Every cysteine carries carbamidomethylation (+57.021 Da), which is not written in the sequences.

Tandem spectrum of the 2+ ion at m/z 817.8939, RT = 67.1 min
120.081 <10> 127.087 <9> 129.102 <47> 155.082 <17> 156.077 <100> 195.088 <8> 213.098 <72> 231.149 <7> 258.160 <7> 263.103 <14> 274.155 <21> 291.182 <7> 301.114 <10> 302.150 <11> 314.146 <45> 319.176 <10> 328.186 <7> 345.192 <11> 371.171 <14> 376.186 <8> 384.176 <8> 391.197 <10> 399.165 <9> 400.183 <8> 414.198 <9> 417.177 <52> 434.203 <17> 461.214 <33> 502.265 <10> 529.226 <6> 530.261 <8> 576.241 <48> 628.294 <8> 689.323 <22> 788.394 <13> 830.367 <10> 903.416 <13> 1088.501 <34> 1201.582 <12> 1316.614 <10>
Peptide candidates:
- [+43.0058]-KFDLGQDVIDFTGH (prob. 99%)
Modified residues: carbamylation on the N-terminus
Formula: C73H107N19O24
Theoretical neutral mass: 1633.7736 Da
Neutral mass: 1633.773 Da
Annotation:
156.077 → y1
213.098 → y2
314.146 → y3
461.214 → y4
576.241 → y5
689.323 → y6
788.394 → y7
903.416 → y8
1088.501 → y10
1201.582 → y11
1316.614 → y12
319.176 → b2
434.203 → b3
195.088 → y2-H2O
302.150 → b2-NH3
417.177 → b3-NH3
530.261 → b4-NH3
830.367 → b7-NH3
291.182 → a2
263.103 → internal-FD
301.114 → internal-GQD
328.186 → internal-DVI
376.186 → internal-FDL
400.183 → internal-GQDV
414.198 → internal-DLGQ
120.081 → imm F

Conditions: Organism(s): Homo sapiens. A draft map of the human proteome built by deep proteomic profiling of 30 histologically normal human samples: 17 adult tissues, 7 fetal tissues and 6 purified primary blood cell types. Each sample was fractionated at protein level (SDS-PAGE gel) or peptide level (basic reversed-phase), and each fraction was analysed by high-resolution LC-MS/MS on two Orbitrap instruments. The sample: clinical group: histologically normal; time: adult; material: CD4+ T cells; extract: basic reversed-phase peptide fractionation; method: basic reversed-phase fractionation, LTQ Orbitrap Elite; fraction: 08. The fragments were produced by HCD.